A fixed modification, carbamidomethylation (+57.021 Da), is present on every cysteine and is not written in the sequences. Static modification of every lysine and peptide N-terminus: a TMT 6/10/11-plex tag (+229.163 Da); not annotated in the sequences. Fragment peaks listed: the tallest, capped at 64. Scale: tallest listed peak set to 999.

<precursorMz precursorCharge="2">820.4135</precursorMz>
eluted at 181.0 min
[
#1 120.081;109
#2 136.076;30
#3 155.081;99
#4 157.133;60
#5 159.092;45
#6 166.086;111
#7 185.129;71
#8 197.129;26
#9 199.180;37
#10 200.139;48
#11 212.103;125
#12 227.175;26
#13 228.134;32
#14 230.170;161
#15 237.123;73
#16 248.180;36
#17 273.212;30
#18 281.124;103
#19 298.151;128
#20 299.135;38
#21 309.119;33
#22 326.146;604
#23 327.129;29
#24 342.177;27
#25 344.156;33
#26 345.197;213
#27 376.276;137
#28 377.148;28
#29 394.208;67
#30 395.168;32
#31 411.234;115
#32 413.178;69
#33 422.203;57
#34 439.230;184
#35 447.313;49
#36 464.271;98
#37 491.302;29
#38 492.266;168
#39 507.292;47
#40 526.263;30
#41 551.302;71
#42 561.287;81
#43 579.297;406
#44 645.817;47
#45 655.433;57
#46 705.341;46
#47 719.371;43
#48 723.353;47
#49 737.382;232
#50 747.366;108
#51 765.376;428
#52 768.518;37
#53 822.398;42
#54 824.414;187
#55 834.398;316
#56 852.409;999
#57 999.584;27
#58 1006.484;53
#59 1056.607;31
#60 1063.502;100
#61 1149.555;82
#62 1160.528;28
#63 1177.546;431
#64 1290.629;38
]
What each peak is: 120.081 -> Imm-F, 155.081 -> internal PG, 157.133 -> internal IA-CO, 159.092 -> Imm-W, 166.086 -> y1, 185.129 -> internal IA, 199.180 -> internal II-CO, 200.139 -> internal NI-CO, 212.103 -> internal PGG, 227.175 -> internal II, 228.134 -> internal NI, 230.170 -> intact tag, 237.123 -> y2, 299.135 -> internal SPGG, 326.146 -> internal PGGN, 342.177 -> internal GGNI, 345.197 -> b1, 439.230 -> internal PGGNI, 464.271 -> a2, 492.266 -> b2, 551.302 -> a3, 561.287 -> b3-H2O, 579.297 -> b3, 737.382 -> a4, 747.366 -> b4-H2O, 765.376 -> b4, 824.414 -> a5, 834.398 -> b5-H2O, 852.409 -> b5, 1006.484 -> b7, 1063.502 -> b8, 1149.555 -> a9, 1160.528 -> b9-NH3, 1177.546 -> b9, 1290.629 -> b10
Suggested sequence: DFSWSPGGNIIAF
Conf.: 0.90
Competing matches: n/a
PTMs: only the fixed ones
Formula: C75[13C]4H111N16[15N]O21
Monoisotopic mass: 1638.8245 Da
From protein: Eukaryotic translation initiation factor 3 subunit B (EIF3B, P55884)
Location: 469-481
Taxon: Homo sapiens
Measured neutral mass: 1638.812 Da
Stretches of unproven order: P6-G7

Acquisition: Material from Homo sapiens was analysed. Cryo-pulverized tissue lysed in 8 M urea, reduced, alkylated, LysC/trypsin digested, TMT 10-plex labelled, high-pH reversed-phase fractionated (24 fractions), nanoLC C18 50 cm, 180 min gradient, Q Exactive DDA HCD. Proteolysis: trypsin. MS instrument: Q Exactive | fragmentation: HCD.